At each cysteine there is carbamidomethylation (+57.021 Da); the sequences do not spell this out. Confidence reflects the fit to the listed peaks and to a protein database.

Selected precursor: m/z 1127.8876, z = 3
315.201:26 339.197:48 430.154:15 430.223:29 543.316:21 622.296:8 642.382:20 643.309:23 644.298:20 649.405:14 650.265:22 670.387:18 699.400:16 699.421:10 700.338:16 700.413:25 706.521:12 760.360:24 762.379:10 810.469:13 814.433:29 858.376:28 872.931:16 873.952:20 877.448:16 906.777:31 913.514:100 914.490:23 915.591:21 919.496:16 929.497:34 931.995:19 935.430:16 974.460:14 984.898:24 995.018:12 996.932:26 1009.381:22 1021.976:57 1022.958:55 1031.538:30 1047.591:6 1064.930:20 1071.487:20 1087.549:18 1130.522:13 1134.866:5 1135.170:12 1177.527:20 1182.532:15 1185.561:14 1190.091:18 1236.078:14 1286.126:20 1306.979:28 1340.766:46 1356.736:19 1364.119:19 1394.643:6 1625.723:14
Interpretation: ILENDNSAFGFNAQTEQYVDLVVDGVIDPAK
Confidence: 90%
Modified residues: none
Calculated monoisotopic mass: 3380.6412 Da
Precursor error: -0.1 ppm
Intensity explained: 22%
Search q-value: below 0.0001
Protein match: Chaperonin GroEL (groEL, B8H163)
Taxon: Caulobacter vibrioides
Precursor neutral mass: 3380.641 Da
Marked peaks: 315.201 [y3], 430.223 [y4], 543.316 [y5], 642.382 [y6], 670.387 [y13^2], 699.400 [y7], 814.433 [y8], 913.514 [y9], 995.018 [y18^2], 1087.549 [y20^2]

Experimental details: Organism(s): Caulobacter vibrioides NA1000. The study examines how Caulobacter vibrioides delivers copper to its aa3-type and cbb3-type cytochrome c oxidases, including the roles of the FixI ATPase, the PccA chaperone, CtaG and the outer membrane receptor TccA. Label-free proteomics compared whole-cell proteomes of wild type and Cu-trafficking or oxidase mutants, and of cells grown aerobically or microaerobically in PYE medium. Experimental condition: strain: NA1000; material: whole cells. Peptides were generated by digestion with trypsin. Data acquired on timsTOF Pro.